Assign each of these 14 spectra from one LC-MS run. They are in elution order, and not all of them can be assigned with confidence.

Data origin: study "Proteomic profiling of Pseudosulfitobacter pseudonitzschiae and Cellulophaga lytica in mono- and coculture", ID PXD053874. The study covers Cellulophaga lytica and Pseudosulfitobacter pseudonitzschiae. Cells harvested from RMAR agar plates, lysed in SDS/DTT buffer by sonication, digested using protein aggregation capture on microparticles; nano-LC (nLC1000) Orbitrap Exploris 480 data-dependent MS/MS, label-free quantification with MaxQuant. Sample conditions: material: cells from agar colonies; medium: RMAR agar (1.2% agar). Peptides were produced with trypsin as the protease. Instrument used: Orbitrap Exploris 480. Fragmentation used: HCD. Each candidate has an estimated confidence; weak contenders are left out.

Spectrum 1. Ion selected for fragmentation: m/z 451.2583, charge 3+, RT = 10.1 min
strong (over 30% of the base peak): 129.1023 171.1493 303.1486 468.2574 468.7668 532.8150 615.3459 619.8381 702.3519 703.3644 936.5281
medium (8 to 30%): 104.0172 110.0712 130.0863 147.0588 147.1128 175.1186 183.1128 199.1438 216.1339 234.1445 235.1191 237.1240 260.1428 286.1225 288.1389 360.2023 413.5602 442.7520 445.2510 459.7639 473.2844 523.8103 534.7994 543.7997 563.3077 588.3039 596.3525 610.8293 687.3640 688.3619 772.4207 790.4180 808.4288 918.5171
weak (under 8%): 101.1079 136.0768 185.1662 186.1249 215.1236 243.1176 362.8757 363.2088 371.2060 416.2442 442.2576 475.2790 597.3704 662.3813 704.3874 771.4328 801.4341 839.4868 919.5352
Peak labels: 936.5281 (y9+); 129.1023 (y1-H2O+); 619.8381 (y11++); 532.8150 (y10++); 468.7668 (y9++); 468.2574 (y4+); 303.1486 (internal C[+71.0371]K); 147.1128 (y1+); 260.1428 (a2+); 234.1445 (y2+); 459.7639 (y9-H2O++); 110.0712 (imm H); 288.1389 (b2+); 413.5602 (y11+++); 445.2510 (p-H2O+++); 918.5171 (y9-H2O+); 130.0863 (y1-NH3+); 523.8103 (y10-H2O++); 235.1191 (internal PH); 442.7520 (b8++); 596.3525 (y5+); 610.8293 (y11-H2O++); 216.1339 (y2-H2O+); 371.2060 (y3+); 101.1079 (imm K)
Suggested sequence: IC[+71.0371]KPGSVKPHSK
Confidence: strong

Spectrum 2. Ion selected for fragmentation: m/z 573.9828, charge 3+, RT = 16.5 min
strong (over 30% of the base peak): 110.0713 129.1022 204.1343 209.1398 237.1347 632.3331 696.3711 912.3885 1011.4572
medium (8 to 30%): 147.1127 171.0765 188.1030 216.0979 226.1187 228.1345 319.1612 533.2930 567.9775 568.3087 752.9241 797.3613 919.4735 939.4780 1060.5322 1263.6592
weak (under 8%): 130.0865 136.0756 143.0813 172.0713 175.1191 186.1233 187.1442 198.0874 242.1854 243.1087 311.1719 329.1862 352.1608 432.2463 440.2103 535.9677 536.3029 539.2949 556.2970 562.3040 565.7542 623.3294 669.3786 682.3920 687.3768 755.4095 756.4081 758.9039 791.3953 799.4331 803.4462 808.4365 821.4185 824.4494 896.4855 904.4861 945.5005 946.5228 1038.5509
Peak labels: 129.1022 (y1-H2O+); 632.3331 (y11++); 204.1343 (y2+); 319.1612 (y3+); 568.3087 (p-NH3+++); 188.1030 (a2+); 216.0979 (b2+); 533.2930 (y5+); 752.9241 (y13++); 567.9775 (p-H2O+++); 1263.6592 (y11+); 226.1187 (internal PQ); 147.1127 (y1+); 939.4780 (y8+); 228.1345 (internal QV); 432.2463 (y4+); 803.4462 (y14++); 311.1719 (b3-H2O+); 623.3294 (y11-H2O++); 687.3768 (y12-H2O++); 536.3029 (y14+++ M+1); 136.0756 (imm Y); 824.4494 (y7+); 1038.5509 (y9+); 198.0874 (b2-H2O+); 535.9677 (y14+++); 130.0865 (y1-NH3+); 186.1233 (y2-H2O+); 896.4855 (b8+); 758.9039 (b13++); 242.1854 (internal IK); 682.3920 (b6+)
Suggested sequence: NTIKPQVDKYTIN(deam)GK
Confidence: very strong
Explained intensity: 49%

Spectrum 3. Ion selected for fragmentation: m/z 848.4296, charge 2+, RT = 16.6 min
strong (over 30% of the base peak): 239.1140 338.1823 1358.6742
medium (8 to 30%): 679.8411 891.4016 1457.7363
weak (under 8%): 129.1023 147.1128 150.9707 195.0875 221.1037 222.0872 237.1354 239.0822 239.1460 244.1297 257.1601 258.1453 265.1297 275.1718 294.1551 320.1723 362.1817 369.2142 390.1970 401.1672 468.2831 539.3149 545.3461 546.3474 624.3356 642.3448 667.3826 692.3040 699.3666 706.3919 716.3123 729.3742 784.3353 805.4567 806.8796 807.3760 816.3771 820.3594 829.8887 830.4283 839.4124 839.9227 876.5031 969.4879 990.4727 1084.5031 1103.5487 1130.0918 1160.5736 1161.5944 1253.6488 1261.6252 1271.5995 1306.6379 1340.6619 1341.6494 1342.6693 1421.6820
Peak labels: 1358.6742 (y12+); 338.1823 (b3+); 239.1140 (b2+); 891.4016 (y7+); 1457.7363 (y13+); 679.8411 (y12++); 1160.5736 (y10+); 729.3742 (y13++); 692.3040 (y5+); 990.4727 (y8+); 820.3594 (y6+); 1341.6494 (y12-NH3+); 320.1723 (b3-H2O+); 275.1718 (y2+); 1261.6252 (y11+); 805.4567 (b8+); 1340.6619 (y12-H2O+); 1421.6820 (b13+); 468.2831 (internal PTGLV); 129.1023 (y1-H2O+); 839.9227 (p-NH3++); 706.3919 (b7+); 1103.5487 (y9+); 839.4124 (p-H2O++); 369.2142 (internal PTGL); 539.3149 (internal PTGLVA); 390.1970 (y3+); 147.1128 (y1+); 258.1453 (y2-NH3+); 257.1601 (y2-H2O+); 237.1354 (internal HV); 876.5031 (b9+); 221.1037 (b2-H2O+)
Suggested sequence: THVPTGLVAQC[+71.0371]QDQK
Confidence: strong

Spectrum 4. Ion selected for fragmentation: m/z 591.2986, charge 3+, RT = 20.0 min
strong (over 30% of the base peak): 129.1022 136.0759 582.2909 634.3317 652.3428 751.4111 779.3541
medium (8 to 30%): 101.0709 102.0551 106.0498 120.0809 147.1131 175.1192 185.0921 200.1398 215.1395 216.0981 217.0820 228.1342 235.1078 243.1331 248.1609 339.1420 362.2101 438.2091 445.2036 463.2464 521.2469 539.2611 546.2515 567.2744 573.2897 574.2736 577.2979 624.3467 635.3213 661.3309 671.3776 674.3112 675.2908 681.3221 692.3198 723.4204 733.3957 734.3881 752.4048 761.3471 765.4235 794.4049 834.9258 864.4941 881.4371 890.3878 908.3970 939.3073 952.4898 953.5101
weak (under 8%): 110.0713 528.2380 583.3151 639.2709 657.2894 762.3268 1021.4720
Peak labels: 751.4111 (b7+); 652.3428 (b6+); 779.3541 (y7+); 634.3317 (b6-H2O+); 692.3198 (y6+); 438.2091 (b4+); 864.4941 (b8+); 102.0551 (imm E); 243.1331 (internal LE); 539.2611 (b5+); 908.3970 (y8+); 577.2979 (y5+); 339.1420 (b3+); 215.1395 (internal TL); 890.3878 (y8-H2O+); 635.3213 (b6-NH3+); 723.4204 (a7+); 106.0498 (y1+); 445.2036 (internal SN(deam)NK); 463.2464 (y4+); 101.0709 (imm Q); 521.2469 (b5-H2O+); 674.3112 (y6-H2O+); 733.3957 (b7-H2O+); 734.3881 (b7-NH3+); 675.2908 (y6-NH3+); 761.3471 (y7-H2O+); 217.0820 (y2-NH3+); 216.0981 (y2-H2O+); 624.3467 (a6+); 1021.4720 (y9+); 110.0713 (imm H); 762.3268 (y7-NH3+)
Suggested sequence: SNHVTLVLESN(deam)NKTQS
Confidence: moderate
Also possible: SNHVTLVLESNN(deam)KTQS - very weak

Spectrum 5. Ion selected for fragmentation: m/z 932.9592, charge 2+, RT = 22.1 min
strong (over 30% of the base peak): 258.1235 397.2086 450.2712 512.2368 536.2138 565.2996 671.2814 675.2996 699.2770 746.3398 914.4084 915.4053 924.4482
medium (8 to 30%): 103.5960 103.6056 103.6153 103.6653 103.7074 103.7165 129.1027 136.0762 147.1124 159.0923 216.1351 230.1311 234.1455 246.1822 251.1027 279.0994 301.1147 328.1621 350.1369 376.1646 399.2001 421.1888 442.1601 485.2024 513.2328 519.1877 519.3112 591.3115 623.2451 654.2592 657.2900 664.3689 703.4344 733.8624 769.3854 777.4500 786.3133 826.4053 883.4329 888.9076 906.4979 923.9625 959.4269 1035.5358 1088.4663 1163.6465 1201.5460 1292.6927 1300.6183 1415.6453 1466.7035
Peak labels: 565.2996 (y5+); 450.2712 (y4+); 924.4482 (p-NH3++); 826.4053 (y14++); 664.3689 (y6+); 147.1124 (y1+); 1163.6465 (y10+); 1466.7035 (y12+); 1201.5460 (b10+); 129.1027 (y1-H2O+); 923.9625 (p-H2O++); 1035.5358 (y9+); 328.1621 (b3+); 1300.6183 (b11+); 733.8624 (y12++); 1292.6927 (y11+); 883.4329 (y15++); 1088.4663 (b9+); 246.1822 (y2+); 777.4500 (y7+); 906.4979 (y8+); 399.2001 (b4+); 1415.6453 (b12+); 769.3854 (y13++); 959.4269 (b8+)
Suggested sequence: VNNAC[+71.0371]EKEEIVN[+0.9840]GFVK
Confidence: strong

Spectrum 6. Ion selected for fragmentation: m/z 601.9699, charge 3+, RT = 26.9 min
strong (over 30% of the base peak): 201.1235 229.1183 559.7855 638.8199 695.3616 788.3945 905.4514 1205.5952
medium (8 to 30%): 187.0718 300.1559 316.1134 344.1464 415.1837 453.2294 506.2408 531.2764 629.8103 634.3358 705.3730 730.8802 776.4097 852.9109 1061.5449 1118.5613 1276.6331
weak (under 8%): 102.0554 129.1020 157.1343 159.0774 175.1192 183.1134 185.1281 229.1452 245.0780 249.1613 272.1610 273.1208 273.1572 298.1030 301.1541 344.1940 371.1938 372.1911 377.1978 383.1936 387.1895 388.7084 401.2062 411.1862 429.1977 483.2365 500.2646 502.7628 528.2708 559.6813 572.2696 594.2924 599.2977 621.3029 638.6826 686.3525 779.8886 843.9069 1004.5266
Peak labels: 638.8199 (y13++); 201.1235 (a2+); 788.3945 (y16++); 905.4514 (y8+); 695.3616 (y14++); 559.7855 (y11++); 229.1183 (b2+); 1205.5952 (y12+); 344.1464 (b3+); 1118.5613 (y11+); 776.4097 (y7+); 300.1559 (internal DAL); 705.3730 (y6+); 1276.6331 (y13+); 415.1837 (b4+); 852.9109 (y17++); 730.8802 (y15++); 634.3358 (y5+); 316.1134 (internal EDA); 1061.5449 (y10+); 187.0718 (internal DA); 531.2764 (y10++); 506.2408 (y4+); 629.8103 (y13-H2O++); 453.2294 (y8++); 371.1938 (internal DALA); 1004.5266 (y9+); 185.1281 (internal AL); 245.0780 (internal ED); 502.7628 (y9++); 429.1977 (internal EDAL); 387.1895 (a4+); 157.1343 (internal AL-CO); 159.0774 (internal AS); 272.1610 (internal LAS); 377.1978 (y3+); 298.1030 (internal EDA-H2O); 779.8886 (y16-NH3++); 102.0554 (imm E); 594.2924 (y12-H2O++); 843.9069 (y17-H2O++); 686.3525 (y14-H2O++); 273.1208 (internal ASGG); 528.2708 (b5+); 175.1192 (y1+); 388.7084 (y7++)
Suggested sequence: VEDALASGGVEAAKEVCR
Confidence: strong

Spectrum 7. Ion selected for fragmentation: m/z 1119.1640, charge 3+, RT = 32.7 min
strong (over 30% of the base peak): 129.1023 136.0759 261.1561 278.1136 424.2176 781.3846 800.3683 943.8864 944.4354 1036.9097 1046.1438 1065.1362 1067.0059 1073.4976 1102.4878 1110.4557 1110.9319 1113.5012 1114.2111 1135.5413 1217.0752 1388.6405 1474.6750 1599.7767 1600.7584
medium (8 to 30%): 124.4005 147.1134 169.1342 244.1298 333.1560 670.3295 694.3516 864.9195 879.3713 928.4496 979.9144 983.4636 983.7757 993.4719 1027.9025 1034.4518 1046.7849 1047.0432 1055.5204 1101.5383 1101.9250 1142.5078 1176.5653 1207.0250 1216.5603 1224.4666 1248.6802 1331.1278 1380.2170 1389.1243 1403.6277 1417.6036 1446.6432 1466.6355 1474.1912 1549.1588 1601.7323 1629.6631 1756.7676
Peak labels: 129.1023 (y1-H2O+); 278.1136 (b3+); 136.0759 (imm Y); 944.4354 (y8+); 261.1561 (y2+); 424.2176 (y3+); 1113.5012 (p-NH3+++); 1073.4976 (y9+); 800.3683 (y14++); 1599.7767 (y14+); 781.3846 (y7+); 1403.6277 (y12+); 1224.4666 (b11+); 694.3516 (y6+); 1466.6355 (b27++); 147.1134 (y1+); 928.4496 (y17++); 244.1298 (y2-NH3+); 1474.1912 (y26++); 1216.5603 (y21++)
Suggested sequence: YGGMGDDDIYHFEGAKPVNCLEYSGNVYNK
Confidence: strong

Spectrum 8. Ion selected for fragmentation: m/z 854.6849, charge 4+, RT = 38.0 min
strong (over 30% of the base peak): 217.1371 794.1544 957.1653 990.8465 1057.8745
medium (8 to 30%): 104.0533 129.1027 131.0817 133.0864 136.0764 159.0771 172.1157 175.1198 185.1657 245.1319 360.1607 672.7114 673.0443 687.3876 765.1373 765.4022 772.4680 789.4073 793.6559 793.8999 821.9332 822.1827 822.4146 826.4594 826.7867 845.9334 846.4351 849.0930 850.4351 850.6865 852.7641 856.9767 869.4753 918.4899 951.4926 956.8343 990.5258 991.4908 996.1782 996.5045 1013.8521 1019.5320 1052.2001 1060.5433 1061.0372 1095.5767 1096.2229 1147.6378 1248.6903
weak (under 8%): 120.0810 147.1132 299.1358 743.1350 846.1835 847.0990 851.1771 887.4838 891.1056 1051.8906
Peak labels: 996.5045 (b11-H2O+); 852.7641 (y24+++); 850.4351 (p-NH3++++); 850.6865 (p-NH3++++ M+1); 869.4753 (y8-H2O+); 1248.6903 (y11+); 1147.6378 (y10+); 136.0764 (imm Y); 159.0771 (b2+); 996.1782 (y28+++); 175.1198 (y1+); 131.0817 (a2+); 789.4073 (b16++); 772.4680 (y7+); 299.1358 (b4-H2O+); 120.0810 (imm F); 887.4838 (y8+); 891.1056 (y25+++)
Suggested sequence: SATGLTTIDPGYKNTGSCESAITFLDGEKGILR
Confidence: strong

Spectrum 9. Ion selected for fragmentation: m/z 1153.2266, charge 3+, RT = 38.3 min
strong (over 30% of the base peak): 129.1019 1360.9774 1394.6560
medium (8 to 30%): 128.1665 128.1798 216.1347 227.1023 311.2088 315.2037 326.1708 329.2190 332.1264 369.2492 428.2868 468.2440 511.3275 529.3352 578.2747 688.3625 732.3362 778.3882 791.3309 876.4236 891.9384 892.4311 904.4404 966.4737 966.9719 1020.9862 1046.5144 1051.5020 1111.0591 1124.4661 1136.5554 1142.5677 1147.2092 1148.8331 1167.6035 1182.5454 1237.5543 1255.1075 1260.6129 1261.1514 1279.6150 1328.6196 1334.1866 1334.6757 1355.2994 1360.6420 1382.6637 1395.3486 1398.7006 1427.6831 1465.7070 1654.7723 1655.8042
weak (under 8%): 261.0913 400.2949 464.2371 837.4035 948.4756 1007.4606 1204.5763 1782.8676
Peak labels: 129.1019 (y1-H2O+); 315.2037 (y3+); 1182.5454 (y11+); 1051.5020 (y10+); 1654.7723 (y16+); 1147.2092 (p-NH3+++); 1655.8042 (b32++); 891.9384 (y17++); 1465.7070 (y14-H2O+); 1382.6637 (y13+); 904.4404 (y9+); 332.1264 (b3+); 688.3625 (y7+); 1782.8676 (y17+); 948.4756 (y18++)
Suggested sequence: AMEASDKEFGELPGVLKGNTSLMFSETSNAPAK as its M+1 isotope
Confidence: strong
Explained intensity: 22%

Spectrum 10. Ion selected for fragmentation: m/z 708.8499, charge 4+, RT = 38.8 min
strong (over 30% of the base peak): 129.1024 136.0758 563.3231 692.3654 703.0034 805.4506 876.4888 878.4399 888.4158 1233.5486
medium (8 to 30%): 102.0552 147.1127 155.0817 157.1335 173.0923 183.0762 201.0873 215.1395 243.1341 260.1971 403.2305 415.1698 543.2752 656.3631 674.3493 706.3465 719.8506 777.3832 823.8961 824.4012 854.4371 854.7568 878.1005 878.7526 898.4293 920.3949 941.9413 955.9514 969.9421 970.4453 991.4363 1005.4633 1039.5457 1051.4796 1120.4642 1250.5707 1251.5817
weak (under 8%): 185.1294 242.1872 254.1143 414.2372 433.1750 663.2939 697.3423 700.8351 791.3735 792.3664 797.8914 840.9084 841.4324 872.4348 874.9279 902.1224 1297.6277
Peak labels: 692.3654 (y6+); 136.0758 (imm Y); 805.4506 (y7+); 888.4158 (b17-H2O++); 876.4888 (y8+); 1233.5486 (b12-H2O+); 563.3231 (y5+); 129.1024 (y1-H2O+); 878.4399 (y24+++ M+1); 173.0923 (a2+); 1120.4642 (b11-H2O+); 102.0552 (a1+); 215.1395 (internal EL-CO); 260.1971 (y2+); 201.0873 (b2+); 970.4453 (b18-NH3++); 147.1127 (y1+); 878.1005 (y24+++); 183.0762 (b2-H2O+); 824.4012 (b16-H2O++ M+1); 157.1335 (internal AI-CO); 991.4363 (b10-H2O+); 920.3949 (b9-H2O+); 243.1341 (internal EL); 1005.4633 (b19-H2O++); 823.8961 (b16-H2O++); 674.3493 (y6-H2O+); 969.9421 (b18-H2O++); 403.2305 (y7++); 1039.5457 (y9+); 433.1750 (internal IECS); 254.1143 (b3-H2O+); 1297.6277 (y11+); 663.2939 (b7-H2O+); 242.1872 (y2-H2O+); 414.2372 (internal KGVE); 185.1294 (internal AI)
Suggested sequence: EAAGNTHQEAELKGVEEYAIECSILK
Confidence: strong

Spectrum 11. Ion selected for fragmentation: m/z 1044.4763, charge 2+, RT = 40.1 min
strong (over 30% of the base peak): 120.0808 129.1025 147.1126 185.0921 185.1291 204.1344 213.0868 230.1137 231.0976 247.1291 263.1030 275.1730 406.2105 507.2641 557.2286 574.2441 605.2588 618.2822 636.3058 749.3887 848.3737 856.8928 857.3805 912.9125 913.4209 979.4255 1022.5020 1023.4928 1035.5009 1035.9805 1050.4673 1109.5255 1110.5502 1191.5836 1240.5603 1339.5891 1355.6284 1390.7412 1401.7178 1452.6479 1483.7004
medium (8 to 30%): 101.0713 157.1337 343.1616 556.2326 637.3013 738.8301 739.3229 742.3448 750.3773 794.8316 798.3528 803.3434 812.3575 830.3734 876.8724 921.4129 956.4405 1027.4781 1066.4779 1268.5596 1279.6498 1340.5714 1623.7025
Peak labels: 1035.9805 (p-NH3++); 636.3058 (y6+); 120.0808 (imm F); 275.1730 (y3+); 204.1344 (y2+); 913.4209 (y16++); 507.2641 (y5+); 129.1025 (y1-H2O+); 749.3887 (y7+); 1240.5603 (y11+); 848.3737 (b7+); 406.2105 (y4+); 1022.5020 (y9+); 1339.5891 (b11+); 147.1126 (y1+); 231.0976 (internal ET); 1452.6479 (b12+); 213.0868 (internal ET-H2O); 856.8928 (y15++); 605.2588 (b5+); 1483.7004 (y13+); 263.1030 (b2+); 1109.5255 (y10+); 618.2822 (y6-H2O+); 979.4255 (b8+); 830.3734 (b7-H2O+); 343.1616 (internal DLN); 742.3448 (y13++)
Suggested sequence: FDLNDKDMSC[+71.0371]VIETMAGK
Confidence: strong

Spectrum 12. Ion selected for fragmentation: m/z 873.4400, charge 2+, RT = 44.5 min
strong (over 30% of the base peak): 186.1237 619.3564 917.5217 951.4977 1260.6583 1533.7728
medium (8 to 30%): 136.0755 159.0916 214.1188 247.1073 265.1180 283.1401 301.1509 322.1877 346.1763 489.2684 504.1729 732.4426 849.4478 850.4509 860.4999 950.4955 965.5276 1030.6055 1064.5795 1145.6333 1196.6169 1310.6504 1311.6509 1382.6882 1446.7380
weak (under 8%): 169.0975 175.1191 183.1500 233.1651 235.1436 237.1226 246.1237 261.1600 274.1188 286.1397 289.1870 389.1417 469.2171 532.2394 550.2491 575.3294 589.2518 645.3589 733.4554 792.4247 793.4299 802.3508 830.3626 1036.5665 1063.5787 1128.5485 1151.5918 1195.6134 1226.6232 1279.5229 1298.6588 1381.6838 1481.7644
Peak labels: 951.4977 (y10+ M+1); 950.4955 (y10+); 247.1073 (b2-H2O+); 850.4509 (y9+ M+1); 346.1763 (b3-H2O+); 1064.5795 (y11+ M+1); 849.4478 (y9+); 265.1180 (b2+); 136.0755 (imm Y); 489.2684 (y5+); 645.3589 (y7+); 1063.5787 (y11+); 237.1226 (a2+); 550.2491 (b5+); 289.1870 (y3+); 792.4247 (y8+); 793.4299 (y8+ M+1); 532.2394 (b5-H2O+)
Suggested sequence: YTVADMITGFGVAEAAK as its M+2 isotope
Confidence: very strong
Explained intensity: 23%

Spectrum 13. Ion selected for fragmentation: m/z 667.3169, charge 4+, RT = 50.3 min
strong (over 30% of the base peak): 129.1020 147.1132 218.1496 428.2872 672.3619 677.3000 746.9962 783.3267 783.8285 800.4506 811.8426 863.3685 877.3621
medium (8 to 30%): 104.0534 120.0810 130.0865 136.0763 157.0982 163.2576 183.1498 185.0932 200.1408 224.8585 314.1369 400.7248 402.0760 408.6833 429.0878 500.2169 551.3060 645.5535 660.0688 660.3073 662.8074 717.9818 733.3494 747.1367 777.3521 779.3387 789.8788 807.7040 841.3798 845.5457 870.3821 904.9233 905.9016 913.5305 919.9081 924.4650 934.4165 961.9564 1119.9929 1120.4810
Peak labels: 428.2872 (y4+); 129.1020 (y1-H2O+); 218.1496 (y2+); 672.3619 (y6+); 147.1132 (y1+); 800.4506 (y7+); 104.0534 (imm M); 157.0982 (a2+); 130.0865 (y1-NH3+); 551.3060 (y10++); 314.1369 (b3+); 400.7248 (y7++); 662.8074 (p-H2O++++); 500.2169 (b4+); 1119.9929 (b19++); 200.1408 (y2-H2O+); 185.0932 (b2+); 789.8788 (y14++); 733.3494 (y13++); 913.5305 (y8+)
Suggested sequence: SPEWVMNMILNPDGMLKEDPIAK with a calcium ion in place of two protons (+37.947 Da); the site is not settled
Confidence: strong

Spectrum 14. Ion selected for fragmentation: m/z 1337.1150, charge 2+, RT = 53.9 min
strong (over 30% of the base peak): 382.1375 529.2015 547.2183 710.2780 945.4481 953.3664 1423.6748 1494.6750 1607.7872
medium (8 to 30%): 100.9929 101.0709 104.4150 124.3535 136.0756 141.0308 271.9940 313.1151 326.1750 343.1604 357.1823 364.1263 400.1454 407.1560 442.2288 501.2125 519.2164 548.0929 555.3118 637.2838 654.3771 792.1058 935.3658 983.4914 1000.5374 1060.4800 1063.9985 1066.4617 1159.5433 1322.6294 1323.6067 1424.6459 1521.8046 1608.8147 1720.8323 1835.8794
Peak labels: 529.2015 (b6-H2O+); 1494.6750 (y12+); 547.2183 (b6+); 945.4481 (y7+); 382.1375 (b5-H2O+); 710.2780 (b7+); 953.3664 (b9+); 1423.6748 (y11+); 1607.7872 (y13+); 1060.4800 (y8+); 1066.4617 (b10+); 1322.6294 (y10+); 1159.5433 (y9+); 407.1560 (internal YQD); 400.1454 (b5+); 1063.9985 (y17++); 313.1151 (b4+); 1835.8794 (y15+); 1720.8323 (y14+); 519.2164 (a6+); 935.3658 (b9-H2O+); 136.0756 (imm Y); 101.0709 (imm Q)
Suggested sequence: AN[-17.0265]GSSFYQDLIATYVDC[+71.0371]GFYKEK
Confidence: very weak